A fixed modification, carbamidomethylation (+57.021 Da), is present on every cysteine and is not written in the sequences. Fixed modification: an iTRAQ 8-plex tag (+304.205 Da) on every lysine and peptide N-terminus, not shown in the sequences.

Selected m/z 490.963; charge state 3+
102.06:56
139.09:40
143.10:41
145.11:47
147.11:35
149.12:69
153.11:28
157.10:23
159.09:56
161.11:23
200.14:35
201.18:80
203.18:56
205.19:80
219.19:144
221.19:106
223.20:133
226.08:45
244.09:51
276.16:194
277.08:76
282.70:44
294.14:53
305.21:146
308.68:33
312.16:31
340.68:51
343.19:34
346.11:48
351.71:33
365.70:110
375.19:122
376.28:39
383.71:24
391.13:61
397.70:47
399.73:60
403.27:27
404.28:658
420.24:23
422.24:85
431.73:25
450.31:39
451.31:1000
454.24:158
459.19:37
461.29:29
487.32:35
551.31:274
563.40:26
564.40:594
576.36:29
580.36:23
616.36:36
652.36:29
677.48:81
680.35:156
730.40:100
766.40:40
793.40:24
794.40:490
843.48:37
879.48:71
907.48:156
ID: VM[Oxidation]ENLLK
Posterior probability: 0.99
Modified residues: oxidation on M2
Molecular formula: C51[13C]14H115N15[15N]2O18S
Share of listed intensity explained: 64%
Bonds covered: 6 of 6
From protein: Pyridine nucleotide-disulfide oxidoreductase domain-containing protein 1 (PTTT1_LOCUS9729, A0A8J9TG59)
Residues: 17-23
Protein's organism: Phaeodactylum tricornutum
Order not shown by the fragments: none
Annotation: 102.06 imm(E), 244.09 int(EN), 277.08 int(M[Oxidation]E), 282.70 y2(2+), 305.21 cleaved tag, 376.28 a1, 391.13 int(M[Oxidation]EN), 404.28 b1, 451.31 y1, 487.32 b2-CH4SO, 551.31 b2, 564.40 y2, 616.36 b3-CH4SO, 652.36 a3, 677.48 y3, 680.35 b3, 730.40 b4-CH4SO, 766.40 a4, 794.40 b4, 843.48 b5-CH4SO, 879.48 a5, 907.48 b5

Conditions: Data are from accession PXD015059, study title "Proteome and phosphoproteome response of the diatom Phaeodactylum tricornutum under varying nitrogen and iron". The biological source of the sample is Phaeodactylum tricornutum. Recorded for this sample: material: cells. The digest was prepared with trypsin. MS used: LTQ Orbitrap Velos.